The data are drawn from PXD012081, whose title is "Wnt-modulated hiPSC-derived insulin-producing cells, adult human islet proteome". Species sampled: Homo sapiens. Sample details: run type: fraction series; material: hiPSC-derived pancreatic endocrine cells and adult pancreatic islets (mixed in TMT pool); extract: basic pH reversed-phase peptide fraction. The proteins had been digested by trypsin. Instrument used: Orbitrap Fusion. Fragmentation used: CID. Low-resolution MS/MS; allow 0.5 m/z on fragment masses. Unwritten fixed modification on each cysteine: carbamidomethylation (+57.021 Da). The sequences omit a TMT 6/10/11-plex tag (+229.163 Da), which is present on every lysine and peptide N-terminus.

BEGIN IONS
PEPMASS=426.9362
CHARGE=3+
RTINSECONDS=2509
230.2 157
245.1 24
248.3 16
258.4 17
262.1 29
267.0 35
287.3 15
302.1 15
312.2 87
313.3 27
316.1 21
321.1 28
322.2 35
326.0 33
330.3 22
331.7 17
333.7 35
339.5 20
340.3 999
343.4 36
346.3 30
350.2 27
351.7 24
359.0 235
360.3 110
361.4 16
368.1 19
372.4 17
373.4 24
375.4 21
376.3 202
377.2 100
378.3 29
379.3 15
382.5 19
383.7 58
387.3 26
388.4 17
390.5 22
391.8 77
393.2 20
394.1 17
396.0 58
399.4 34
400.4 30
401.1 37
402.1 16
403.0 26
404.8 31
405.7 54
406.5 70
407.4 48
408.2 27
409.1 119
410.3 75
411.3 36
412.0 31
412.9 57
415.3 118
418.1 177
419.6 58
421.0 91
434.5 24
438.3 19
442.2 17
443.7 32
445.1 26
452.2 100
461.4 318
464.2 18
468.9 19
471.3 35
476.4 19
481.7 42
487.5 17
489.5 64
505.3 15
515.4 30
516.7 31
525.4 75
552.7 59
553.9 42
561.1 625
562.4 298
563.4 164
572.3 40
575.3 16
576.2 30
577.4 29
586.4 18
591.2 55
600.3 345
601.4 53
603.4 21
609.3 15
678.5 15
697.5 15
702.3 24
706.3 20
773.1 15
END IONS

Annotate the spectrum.
376.3 is y1 +K | 489.5 is y2 +L | 359.0 is y4^2+ +RA | 360.3 is b4^2+ | 452.2 is y6^2+ or b6^2+ | 421.0 is precursor-H2O^3+

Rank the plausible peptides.
FGERALK - 95%

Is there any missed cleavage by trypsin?
1 altogether: after R4.